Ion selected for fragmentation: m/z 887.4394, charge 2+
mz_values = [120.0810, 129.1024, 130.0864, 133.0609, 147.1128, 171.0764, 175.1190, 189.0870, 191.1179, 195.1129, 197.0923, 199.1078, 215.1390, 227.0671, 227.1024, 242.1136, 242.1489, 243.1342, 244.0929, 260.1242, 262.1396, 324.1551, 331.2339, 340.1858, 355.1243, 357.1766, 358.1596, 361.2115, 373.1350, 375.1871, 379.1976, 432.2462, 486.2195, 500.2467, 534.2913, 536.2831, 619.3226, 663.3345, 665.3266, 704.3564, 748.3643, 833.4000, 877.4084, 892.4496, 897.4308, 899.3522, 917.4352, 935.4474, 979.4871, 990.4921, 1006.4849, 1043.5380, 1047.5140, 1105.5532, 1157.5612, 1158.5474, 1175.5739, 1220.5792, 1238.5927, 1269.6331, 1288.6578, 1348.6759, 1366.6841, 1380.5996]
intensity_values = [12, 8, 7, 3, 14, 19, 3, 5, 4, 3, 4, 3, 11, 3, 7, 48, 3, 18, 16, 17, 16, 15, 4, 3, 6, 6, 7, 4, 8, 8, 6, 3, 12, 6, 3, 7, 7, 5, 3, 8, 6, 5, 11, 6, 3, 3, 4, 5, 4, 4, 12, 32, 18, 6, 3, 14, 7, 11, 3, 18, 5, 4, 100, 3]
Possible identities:
#1 IEDQIQGIEEC[Carbamidomethyl]QALK (very strong)
Mass error: +1.6 ppm | Backbone bonds with an ion: 11 of 14 | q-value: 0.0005 | Precursor neutral mass: 1772.864 Da | Order not shown by the fragments: I1-E2, C11-Q12, A13-L14
Fragment annotation:
y9: 1047.51
b2: 243.13
y10-NH3: 1158.55
y1: 147.11
b4: 486.22
a2: 215.14
y7: 877.41
EDQ internal: 373.14
y1-H2O: 129.10
b3: 358.16
y1-NH3: 130.09
y5: 619.32
y10: 1175.57
DQI internal: 357.18
EDQ-H2O internal: 355.12
y6: 748.36
y11: 1288.66
y3: 331.23
y8: 990.49
y10-H2O: 1157.56

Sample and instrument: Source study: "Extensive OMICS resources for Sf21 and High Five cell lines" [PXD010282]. Organisms in this study: Spodoptera frugiperda and Trichoplusia ni. Experimental condition: strain: Sf21; material: cells; extract: tryptic peptides, high pH reversed-phase prefractionated; method: MaxQuant Andromeda peak list, HCD FTMS. Cleavage enzyme: trypsin. These are deconvoluted peaks, so an ion of higher charge, the precursor included, can appear at its 1+ m/z.